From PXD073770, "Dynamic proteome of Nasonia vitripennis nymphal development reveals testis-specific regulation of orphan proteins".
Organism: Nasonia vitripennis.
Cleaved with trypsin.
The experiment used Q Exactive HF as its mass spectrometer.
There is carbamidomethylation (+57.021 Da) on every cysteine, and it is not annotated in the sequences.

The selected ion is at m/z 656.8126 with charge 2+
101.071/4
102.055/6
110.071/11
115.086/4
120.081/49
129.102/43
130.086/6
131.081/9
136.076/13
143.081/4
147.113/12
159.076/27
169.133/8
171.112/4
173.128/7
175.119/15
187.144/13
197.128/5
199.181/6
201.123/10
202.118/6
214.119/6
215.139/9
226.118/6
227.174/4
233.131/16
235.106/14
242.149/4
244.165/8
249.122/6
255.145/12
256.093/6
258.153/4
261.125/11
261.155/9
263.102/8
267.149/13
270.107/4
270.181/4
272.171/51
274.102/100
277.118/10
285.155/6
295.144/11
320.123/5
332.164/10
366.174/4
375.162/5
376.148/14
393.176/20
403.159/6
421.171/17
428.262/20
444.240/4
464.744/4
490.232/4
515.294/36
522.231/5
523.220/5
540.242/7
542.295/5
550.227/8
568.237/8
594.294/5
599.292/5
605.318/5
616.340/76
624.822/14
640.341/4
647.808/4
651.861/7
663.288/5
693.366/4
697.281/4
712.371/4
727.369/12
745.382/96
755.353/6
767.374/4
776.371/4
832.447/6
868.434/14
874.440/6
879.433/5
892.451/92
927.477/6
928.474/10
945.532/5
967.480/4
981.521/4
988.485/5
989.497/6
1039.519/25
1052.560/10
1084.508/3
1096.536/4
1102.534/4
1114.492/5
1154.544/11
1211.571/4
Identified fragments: 102.055 is Imm-E, 120.081 is Imm-F, 131.081 is a2, 159.076 is b2, 169.133 is int(VP-CO), 175.119 is y1, 197.128 is int(VP), 235.106 is int(DF-CO), 249.122 is int(FE-CO), 255.145 is y2-NH3, 256.093 is b3-H2O, 263.102 is int(DF), 267.149 is int(FF-CO), 272.171 is y2, 274.102 is b3, 277.118 is int(FE), 295.144 is int(FF), 320.123 is int(GDF), 393.176 is a4, 403.159 is b4-H2O, 421.171 is b4, 428.262 is y4, 515.294 is y5, 540.242 is a5, 550.227 is b5-H2O, 568.237 is b5, 616.340 is y6, 647.808 is precursor-H2O²⁺, 697.281 is b6, 727.369 is y7-H2O, 745.382 is y7, 874.440 is y8-H2O, 892.451 is y8, 1039.519 is y9, 1154.544 is y10, 1211.571 is y11
Match: TGDFFETSGVPR
Confidence in the match: near certain, 99%
Mass error: +0.9 ppm | Explained intensity: 64% | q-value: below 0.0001 | Protein match: Phospholipid/glycerol acyltransferase domain-containing protein (100123561, A0A7M7HBF2) | Observed mass: 1311.611 Da